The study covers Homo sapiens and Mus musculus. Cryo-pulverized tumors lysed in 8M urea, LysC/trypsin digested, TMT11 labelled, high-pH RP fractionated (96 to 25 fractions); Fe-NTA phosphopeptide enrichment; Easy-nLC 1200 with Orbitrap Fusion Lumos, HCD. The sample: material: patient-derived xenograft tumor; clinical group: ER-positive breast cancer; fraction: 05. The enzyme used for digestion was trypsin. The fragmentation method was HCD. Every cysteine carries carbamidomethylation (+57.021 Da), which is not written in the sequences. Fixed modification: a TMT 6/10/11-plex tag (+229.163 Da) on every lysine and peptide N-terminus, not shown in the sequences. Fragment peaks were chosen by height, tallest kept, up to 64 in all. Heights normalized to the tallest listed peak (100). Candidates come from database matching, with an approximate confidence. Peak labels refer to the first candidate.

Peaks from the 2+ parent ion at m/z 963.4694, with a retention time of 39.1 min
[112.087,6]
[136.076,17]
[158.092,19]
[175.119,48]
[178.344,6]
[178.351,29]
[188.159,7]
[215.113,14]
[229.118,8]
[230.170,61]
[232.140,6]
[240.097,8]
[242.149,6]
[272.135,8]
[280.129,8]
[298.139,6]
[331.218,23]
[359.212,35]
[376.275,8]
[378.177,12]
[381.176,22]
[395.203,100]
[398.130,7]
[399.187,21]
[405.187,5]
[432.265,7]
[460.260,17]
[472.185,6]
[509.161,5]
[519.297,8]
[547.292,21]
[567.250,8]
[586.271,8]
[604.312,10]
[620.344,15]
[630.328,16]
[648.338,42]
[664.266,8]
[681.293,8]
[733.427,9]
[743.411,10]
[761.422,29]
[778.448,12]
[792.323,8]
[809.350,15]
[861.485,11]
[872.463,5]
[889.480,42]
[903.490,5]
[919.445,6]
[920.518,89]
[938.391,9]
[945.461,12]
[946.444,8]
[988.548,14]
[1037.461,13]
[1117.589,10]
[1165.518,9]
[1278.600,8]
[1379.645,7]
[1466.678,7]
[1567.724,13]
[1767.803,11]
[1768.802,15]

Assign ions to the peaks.
395.203 -> y3; 230.170 -> whole tag; 175.119 -> y1; 648.338 -> b4; 889.480 -> b6; 359.212 -> b1; 761.422 -> b5; 331.218 -> a1; 547.292 -> b3; 158.092 -> y1-NH3; 136.076 -> Imm-Y; 460.260 -> b2; 630.328 -> b4-H2O; 620.344 -> a4; 809.350 -> y7; 215.113 -> y2-NH3; 988.548 -> b7; 1037.461 -> y9; 1567.724 -> y14; 378.177 -> y3-NH3; 861.485 -> a6; 1117.589 -> b8; 743.411 -> b5-H2O; 733.427 -> a5; 1165.518 -> y10; 938.391 -> y8; 664.266 -> y6-NH3; 1278.600 -> y11; 229.118 -> int(VE); 567.250 -> y5; 519.297 -> a3; 681.293 -> y6; 792.323 -> y7-NH3; 432.265 -> a2; 1466.678 -> y13; 1379.645 -> y12; 232.140 -> y2; 242.149 -> int(LQ); 112.087 -> Imm-R-NH3

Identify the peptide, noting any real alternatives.
1. ETSTLQVEQNGDYGR (99%)

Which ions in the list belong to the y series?
y1, y2, y3, y5, y6, y7, y8, y9, y10, y11, y12, y13 and y14.

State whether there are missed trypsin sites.
No.

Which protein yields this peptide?
La-related protein 4 (LARP4, Q71RC2, Homo sapiens), residues 429 to 443.

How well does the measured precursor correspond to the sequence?
The calculated value is m/z 963.4737, and the resulting error is -4.5 ppm.